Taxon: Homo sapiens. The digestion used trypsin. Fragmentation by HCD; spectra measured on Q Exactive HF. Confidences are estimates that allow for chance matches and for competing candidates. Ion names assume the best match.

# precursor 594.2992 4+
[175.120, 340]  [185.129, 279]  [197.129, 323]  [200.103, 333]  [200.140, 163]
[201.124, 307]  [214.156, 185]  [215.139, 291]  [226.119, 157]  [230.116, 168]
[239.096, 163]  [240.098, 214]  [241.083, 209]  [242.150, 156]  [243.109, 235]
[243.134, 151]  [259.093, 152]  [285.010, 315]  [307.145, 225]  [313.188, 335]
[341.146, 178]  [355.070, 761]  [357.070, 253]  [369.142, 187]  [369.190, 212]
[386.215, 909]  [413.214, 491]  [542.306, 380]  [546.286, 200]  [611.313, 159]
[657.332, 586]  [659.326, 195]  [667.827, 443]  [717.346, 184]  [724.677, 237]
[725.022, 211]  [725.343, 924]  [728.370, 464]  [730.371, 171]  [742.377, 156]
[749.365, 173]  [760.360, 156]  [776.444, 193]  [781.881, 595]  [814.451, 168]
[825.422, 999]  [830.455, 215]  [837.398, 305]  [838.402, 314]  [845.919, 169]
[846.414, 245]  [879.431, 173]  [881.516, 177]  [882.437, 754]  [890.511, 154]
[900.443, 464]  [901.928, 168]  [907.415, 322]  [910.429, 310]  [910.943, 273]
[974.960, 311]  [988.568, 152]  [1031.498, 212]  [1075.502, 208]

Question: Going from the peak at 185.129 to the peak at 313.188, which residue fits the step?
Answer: The peaks are 128.059 apart, matching glutamine (Q) with residue mass 128.059.

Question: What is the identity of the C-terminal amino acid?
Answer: That is lysine (K).

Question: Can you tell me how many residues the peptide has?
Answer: The peptide is 20 residues long.

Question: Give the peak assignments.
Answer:
y2 +C(cam)K	307.145
y9(2+)	546.286
y11(2+) +NE	667.827
y12(2+) +D	725.343
y13(2+) +L	781.881
y14(2+) +Q	845.919
y15(2+) +E	910.429
y16(2+) +E	974.960
y17(2+) +L	1031.498
b2 +IA	185.129
b3 +Q	313.188
y14-NH3(2+)	837.398
y15-NH3(2+)	901.928
KERQ internal	542.306
y14(2+) isotope	846.414

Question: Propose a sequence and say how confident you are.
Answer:
* IAQLEEQLDNETKERQAAC(cam)K (0.99)